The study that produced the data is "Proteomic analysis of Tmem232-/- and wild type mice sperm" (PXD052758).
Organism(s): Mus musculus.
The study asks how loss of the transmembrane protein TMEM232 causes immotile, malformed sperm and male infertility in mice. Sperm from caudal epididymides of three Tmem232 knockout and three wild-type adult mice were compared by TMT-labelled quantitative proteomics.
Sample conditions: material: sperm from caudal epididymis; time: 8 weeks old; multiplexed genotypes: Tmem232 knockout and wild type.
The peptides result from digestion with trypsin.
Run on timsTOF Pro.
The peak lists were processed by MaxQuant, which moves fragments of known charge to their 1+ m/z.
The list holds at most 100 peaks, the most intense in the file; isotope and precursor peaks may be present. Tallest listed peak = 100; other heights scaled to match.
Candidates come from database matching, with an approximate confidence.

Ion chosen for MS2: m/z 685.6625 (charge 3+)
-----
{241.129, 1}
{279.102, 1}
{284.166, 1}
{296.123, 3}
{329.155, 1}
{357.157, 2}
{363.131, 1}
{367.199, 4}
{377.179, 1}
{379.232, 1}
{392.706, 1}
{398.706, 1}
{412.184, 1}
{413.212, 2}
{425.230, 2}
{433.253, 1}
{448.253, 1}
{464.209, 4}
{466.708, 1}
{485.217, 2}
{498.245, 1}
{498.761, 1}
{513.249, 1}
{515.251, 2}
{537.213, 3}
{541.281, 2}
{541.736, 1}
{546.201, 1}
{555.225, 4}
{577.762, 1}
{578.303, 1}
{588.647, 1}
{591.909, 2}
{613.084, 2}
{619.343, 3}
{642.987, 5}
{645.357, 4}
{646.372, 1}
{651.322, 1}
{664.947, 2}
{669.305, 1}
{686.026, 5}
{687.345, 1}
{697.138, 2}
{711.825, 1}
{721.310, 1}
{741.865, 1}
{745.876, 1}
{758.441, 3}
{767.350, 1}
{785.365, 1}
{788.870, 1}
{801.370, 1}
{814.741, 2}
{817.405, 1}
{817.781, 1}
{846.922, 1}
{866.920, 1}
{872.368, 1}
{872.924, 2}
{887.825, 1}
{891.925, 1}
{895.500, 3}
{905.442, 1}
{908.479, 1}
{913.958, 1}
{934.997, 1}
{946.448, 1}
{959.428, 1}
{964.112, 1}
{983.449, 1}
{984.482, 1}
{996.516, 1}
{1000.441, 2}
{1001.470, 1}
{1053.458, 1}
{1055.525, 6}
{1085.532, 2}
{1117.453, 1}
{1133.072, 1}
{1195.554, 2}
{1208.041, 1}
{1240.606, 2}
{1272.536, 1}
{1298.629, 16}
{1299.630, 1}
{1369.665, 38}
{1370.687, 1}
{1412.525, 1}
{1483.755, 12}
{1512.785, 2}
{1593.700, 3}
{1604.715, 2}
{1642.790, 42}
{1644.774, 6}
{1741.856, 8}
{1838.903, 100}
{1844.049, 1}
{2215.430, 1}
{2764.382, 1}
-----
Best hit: ESPVC(cam)IAGWC(cam)HLAEAQVK - 0.99
Monoisotopic mass: 2053.9714 Da
Share of listed intensity explained: 63%
Cleavages seen: 9 of 17
From protein: Superkiller complex protein 3 (Skic3, F8VPK0)
Labelled peaks: 645.357 = y(6), 758.441 = y(7) +L, 895.500 = y(8) +H, 448.253 = y(8)++, 1055.525 = y(9) +C(cam), 1298.629 = y(11) +GW, 1369.665 = y(12) +A, 1642.790 = y(14) +C(cam)I, 1741.856 = y(15) +V, 1838.903 = y(16) +P, 296.123 = b(3)-H2O, 555.225 = b(5)-H2O, 357.157 = int PVC(cam), 541.281 = int PVC(cam)IA, 1299.630 = y(11) M+1